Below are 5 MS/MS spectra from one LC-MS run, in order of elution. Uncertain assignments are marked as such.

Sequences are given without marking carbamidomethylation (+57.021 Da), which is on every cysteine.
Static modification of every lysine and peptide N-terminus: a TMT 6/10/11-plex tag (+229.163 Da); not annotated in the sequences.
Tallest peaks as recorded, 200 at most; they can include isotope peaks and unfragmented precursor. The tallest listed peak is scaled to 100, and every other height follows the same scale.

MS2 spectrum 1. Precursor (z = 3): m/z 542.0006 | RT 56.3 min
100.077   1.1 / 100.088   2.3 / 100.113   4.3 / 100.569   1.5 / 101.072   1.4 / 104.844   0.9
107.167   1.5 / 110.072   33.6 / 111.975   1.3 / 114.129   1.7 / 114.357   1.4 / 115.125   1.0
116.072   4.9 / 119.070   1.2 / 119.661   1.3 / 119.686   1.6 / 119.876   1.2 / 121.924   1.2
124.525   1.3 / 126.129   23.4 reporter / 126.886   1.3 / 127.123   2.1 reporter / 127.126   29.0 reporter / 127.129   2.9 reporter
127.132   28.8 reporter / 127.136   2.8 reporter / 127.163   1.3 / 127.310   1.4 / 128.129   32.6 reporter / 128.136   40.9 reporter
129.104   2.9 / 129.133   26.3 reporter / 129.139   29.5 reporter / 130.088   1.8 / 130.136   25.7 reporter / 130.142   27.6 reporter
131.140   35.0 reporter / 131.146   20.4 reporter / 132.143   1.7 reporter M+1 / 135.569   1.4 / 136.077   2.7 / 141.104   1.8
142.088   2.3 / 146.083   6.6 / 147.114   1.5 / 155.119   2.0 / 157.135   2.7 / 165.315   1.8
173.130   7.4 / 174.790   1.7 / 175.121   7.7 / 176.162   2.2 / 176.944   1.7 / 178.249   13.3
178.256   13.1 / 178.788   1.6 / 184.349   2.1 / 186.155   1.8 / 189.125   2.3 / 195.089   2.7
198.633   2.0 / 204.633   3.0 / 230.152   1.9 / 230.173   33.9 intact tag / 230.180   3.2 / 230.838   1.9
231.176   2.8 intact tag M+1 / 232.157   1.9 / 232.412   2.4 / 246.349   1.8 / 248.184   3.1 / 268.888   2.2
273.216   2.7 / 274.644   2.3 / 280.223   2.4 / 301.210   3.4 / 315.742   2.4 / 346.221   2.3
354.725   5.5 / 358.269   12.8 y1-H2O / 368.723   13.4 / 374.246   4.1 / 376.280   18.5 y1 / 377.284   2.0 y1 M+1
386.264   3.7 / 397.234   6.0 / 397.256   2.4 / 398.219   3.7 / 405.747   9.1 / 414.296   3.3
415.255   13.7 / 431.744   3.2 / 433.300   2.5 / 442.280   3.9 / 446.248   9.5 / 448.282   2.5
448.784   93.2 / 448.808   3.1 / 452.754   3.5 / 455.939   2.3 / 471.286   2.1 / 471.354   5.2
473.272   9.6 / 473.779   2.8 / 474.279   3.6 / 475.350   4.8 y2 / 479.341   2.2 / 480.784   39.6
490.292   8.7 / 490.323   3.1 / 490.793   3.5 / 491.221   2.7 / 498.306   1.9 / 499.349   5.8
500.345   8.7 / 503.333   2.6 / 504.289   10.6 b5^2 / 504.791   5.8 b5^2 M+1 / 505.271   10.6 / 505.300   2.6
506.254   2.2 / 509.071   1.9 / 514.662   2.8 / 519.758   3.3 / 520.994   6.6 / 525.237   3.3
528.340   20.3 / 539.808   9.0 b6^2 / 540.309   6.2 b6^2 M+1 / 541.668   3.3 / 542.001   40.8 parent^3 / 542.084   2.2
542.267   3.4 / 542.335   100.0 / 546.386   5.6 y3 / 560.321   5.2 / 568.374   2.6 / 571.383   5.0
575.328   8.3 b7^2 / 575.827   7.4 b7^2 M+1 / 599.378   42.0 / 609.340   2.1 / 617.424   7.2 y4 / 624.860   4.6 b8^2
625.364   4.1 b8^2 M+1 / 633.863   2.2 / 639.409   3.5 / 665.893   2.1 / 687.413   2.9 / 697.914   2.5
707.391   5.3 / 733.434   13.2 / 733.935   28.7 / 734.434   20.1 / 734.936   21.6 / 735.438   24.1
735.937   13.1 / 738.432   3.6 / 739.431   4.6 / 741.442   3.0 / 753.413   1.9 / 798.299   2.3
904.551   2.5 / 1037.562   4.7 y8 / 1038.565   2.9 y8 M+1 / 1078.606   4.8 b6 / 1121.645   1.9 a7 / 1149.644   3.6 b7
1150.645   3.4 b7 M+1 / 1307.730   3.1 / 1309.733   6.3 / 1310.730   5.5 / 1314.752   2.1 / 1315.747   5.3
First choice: KAM(diox)GEAAVK, probability 40%

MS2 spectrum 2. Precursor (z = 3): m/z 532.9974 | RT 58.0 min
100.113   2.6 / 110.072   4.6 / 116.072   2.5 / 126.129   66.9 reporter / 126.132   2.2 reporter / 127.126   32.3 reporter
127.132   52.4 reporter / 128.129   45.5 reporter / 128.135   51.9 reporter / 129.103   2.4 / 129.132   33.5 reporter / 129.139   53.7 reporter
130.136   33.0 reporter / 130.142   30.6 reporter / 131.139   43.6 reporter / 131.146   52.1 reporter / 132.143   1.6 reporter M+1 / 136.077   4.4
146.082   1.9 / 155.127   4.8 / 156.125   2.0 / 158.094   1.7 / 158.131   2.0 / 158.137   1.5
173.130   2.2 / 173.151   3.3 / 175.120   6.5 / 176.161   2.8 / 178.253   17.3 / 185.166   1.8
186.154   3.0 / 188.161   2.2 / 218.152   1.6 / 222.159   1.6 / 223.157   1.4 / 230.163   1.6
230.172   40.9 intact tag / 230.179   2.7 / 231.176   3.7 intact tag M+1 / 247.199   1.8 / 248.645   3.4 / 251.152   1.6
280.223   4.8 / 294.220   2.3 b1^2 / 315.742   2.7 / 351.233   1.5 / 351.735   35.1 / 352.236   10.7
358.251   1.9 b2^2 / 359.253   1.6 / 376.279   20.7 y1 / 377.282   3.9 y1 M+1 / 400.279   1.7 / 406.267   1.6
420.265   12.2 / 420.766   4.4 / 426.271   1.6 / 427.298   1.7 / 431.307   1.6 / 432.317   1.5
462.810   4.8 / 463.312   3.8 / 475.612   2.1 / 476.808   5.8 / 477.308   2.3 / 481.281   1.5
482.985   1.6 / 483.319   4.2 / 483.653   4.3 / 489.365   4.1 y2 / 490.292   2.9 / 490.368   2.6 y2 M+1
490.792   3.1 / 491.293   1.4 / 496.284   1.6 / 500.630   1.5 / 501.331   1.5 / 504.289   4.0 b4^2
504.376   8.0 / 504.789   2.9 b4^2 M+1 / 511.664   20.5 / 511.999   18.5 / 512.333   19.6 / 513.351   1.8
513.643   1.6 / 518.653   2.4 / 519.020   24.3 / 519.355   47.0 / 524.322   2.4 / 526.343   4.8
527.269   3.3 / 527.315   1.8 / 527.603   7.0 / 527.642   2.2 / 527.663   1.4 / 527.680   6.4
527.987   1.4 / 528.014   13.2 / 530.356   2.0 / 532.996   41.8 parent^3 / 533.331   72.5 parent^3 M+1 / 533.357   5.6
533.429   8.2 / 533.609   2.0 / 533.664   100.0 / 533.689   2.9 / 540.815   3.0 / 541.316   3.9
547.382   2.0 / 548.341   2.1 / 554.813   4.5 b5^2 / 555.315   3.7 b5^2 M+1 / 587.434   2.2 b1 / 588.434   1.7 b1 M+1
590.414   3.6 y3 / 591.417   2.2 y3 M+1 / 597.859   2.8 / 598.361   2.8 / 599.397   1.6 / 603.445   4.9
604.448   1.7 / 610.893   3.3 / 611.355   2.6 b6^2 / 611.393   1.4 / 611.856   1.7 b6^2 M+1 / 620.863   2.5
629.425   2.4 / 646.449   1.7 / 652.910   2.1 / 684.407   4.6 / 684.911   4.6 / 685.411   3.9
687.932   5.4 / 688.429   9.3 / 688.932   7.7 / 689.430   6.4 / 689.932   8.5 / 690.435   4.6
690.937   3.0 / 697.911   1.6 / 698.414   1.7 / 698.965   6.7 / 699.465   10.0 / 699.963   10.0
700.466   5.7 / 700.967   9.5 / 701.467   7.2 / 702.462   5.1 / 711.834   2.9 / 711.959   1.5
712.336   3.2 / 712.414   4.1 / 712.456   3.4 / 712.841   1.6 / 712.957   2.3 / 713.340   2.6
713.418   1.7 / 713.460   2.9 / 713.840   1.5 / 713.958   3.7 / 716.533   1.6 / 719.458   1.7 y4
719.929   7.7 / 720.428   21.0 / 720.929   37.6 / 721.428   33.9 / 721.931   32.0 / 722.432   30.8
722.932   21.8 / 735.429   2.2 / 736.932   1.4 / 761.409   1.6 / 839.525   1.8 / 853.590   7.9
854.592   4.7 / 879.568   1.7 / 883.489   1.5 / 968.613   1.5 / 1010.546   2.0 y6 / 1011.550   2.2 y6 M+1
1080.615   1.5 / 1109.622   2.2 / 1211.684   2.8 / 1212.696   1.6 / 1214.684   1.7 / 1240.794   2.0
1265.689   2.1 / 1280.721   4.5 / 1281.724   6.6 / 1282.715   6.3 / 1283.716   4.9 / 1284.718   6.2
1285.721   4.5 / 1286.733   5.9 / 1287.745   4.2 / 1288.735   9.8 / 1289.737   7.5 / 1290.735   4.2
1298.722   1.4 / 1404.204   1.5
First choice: KQM(diox)ETIK, probability 40%

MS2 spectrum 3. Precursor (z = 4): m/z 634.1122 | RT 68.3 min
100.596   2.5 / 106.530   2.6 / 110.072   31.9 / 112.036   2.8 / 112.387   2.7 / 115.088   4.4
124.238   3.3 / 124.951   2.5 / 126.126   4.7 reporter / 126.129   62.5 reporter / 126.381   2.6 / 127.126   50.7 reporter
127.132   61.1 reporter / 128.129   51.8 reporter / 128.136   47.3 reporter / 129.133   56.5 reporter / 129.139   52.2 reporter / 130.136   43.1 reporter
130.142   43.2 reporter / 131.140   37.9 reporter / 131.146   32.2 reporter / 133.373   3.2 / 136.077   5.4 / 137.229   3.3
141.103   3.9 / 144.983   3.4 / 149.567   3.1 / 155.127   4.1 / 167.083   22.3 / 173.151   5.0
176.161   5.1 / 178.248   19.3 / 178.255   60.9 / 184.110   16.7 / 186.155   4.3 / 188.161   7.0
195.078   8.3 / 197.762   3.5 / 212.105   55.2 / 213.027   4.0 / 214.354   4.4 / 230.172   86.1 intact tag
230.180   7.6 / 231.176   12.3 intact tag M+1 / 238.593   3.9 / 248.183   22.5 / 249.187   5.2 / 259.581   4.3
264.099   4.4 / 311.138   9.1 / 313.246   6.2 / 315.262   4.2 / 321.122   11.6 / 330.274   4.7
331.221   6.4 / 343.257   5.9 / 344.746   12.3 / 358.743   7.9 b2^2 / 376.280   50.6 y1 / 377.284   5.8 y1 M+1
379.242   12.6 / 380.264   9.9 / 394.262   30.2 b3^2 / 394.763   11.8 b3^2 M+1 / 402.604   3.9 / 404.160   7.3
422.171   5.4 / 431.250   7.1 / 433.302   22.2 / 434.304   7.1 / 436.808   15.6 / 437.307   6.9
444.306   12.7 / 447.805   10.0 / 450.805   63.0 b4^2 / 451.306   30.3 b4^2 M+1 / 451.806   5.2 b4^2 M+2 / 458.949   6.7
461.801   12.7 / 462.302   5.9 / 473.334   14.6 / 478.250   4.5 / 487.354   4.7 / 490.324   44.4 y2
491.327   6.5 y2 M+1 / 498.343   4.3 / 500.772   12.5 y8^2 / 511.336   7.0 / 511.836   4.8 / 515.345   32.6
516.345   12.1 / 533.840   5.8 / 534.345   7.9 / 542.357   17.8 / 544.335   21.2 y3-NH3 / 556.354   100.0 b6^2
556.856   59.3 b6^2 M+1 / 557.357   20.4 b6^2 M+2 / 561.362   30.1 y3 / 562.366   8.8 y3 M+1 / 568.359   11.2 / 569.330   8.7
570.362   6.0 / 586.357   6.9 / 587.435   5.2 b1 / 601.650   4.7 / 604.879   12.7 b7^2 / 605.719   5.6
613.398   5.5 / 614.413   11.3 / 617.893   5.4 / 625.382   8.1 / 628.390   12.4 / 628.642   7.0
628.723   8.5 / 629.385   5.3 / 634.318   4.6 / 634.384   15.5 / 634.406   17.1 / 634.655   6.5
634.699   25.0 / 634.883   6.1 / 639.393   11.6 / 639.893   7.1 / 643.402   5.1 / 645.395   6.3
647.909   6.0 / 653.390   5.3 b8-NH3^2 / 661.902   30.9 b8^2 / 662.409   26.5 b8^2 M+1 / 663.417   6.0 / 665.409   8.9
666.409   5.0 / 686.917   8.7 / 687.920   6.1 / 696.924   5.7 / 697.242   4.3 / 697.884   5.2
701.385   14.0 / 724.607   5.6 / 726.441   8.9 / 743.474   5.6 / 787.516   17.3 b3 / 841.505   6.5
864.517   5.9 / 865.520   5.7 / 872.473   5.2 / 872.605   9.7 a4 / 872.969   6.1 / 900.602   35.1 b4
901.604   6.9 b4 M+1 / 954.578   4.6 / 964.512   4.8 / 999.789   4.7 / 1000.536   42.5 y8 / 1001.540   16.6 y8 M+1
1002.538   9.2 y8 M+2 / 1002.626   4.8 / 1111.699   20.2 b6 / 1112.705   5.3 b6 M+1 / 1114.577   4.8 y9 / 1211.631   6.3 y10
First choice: KEALPNPNPNPN(-nh3)GSTANK, probability 65%

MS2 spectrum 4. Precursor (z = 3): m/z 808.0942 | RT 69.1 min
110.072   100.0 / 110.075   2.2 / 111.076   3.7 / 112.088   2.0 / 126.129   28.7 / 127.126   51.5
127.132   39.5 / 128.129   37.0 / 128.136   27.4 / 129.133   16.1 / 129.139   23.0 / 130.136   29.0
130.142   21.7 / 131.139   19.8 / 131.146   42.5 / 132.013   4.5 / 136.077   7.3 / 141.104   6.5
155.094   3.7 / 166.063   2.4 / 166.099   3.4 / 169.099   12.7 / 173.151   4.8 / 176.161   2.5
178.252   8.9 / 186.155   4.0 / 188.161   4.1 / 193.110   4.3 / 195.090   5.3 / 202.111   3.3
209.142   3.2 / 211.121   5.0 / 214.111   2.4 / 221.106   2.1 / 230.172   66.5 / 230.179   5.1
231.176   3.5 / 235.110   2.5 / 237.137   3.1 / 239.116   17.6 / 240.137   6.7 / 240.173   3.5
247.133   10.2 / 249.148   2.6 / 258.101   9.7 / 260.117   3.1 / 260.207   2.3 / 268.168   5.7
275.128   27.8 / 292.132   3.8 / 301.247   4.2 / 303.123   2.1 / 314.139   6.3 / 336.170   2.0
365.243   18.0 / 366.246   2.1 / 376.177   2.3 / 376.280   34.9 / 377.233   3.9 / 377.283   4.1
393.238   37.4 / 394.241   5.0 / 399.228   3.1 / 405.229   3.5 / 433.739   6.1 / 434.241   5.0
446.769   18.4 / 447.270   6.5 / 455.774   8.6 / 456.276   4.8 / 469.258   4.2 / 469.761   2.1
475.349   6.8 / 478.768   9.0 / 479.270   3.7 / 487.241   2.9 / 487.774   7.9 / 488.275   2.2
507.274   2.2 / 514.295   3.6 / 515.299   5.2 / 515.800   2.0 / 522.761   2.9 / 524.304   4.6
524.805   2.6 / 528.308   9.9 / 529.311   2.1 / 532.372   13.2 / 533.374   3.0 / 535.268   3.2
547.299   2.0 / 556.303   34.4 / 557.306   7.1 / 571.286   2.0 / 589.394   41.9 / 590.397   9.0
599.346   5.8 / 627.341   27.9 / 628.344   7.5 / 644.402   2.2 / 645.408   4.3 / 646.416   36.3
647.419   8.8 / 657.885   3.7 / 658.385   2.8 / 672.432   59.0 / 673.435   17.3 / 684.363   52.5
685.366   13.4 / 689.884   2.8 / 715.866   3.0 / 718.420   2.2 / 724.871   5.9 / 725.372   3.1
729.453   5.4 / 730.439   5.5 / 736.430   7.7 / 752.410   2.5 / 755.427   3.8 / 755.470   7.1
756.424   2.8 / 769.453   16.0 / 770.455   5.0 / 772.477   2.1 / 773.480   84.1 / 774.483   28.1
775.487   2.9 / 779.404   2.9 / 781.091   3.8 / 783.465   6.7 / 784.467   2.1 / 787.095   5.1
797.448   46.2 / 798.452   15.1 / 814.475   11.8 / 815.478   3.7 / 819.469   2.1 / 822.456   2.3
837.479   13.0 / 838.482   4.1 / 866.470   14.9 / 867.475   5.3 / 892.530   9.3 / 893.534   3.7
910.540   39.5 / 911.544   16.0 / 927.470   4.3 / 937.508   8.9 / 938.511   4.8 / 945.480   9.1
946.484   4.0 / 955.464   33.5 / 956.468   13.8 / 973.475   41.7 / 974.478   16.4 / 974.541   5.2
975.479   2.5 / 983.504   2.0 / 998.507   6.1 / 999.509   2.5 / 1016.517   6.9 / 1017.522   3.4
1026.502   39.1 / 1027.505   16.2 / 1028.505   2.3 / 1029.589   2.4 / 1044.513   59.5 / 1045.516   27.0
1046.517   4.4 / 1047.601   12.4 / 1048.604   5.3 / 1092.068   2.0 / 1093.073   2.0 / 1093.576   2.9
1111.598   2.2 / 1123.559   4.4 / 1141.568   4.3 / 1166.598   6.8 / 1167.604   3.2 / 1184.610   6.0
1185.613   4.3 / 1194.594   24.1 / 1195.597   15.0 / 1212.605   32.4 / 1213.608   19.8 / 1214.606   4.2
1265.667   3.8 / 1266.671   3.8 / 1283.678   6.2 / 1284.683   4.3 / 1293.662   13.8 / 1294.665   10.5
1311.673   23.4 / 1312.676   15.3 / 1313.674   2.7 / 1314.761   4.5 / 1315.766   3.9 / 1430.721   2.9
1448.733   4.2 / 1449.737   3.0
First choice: no reliable match

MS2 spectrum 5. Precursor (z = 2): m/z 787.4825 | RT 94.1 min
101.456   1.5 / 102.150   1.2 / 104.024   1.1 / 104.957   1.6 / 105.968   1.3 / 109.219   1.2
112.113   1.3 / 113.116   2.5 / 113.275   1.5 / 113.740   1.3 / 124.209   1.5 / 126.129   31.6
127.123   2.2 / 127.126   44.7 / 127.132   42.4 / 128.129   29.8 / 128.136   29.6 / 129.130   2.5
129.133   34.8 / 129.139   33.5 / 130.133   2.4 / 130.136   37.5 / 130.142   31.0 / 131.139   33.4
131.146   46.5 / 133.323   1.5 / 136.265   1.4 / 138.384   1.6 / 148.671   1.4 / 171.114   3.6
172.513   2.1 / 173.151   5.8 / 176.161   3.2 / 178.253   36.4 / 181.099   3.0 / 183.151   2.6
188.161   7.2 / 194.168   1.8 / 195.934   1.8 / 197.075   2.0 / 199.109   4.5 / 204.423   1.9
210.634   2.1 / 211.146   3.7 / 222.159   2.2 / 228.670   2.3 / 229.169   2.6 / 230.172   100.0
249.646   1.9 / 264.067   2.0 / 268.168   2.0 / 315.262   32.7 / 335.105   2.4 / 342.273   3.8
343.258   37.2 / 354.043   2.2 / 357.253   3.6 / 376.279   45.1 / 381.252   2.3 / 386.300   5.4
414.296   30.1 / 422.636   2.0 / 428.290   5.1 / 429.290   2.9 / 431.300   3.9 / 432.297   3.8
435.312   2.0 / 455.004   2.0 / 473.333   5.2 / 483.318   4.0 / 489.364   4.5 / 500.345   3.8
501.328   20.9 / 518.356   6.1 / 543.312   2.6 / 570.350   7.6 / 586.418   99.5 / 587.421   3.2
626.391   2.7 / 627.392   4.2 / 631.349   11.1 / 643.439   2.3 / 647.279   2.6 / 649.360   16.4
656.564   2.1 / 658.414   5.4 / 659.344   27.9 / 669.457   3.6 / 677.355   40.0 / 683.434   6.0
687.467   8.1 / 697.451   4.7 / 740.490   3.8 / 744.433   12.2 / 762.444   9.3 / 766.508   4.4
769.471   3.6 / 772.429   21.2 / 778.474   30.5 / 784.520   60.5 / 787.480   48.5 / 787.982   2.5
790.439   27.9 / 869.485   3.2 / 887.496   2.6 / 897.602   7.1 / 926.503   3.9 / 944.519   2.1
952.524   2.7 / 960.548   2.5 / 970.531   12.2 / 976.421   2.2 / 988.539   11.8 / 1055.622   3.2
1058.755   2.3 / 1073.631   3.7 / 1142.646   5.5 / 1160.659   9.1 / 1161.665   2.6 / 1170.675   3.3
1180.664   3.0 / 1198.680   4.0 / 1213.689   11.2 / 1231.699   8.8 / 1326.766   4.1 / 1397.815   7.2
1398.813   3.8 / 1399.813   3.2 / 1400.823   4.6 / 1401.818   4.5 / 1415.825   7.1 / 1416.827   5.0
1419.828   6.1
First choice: unidentified

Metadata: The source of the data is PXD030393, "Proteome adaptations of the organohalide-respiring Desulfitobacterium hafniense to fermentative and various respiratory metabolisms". The biological source of the sample is Desulfitobacterium hafniense DCB-2. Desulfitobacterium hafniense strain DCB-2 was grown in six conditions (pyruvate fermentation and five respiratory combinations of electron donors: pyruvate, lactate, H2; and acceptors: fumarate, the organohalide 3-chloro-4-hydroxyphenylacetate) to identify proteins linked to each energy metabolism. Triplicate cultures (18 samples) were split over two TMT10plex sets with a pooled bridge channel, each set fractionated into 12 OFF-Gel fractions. The sample: strain: DCB-2; material: cells; extract: OFF-Gel peptide fraction; fraction: 11. The digest was prepared with trypsin. Peptides were fragmented with HCD and the spectra were recorded on Orbitrap Fusion Lumos.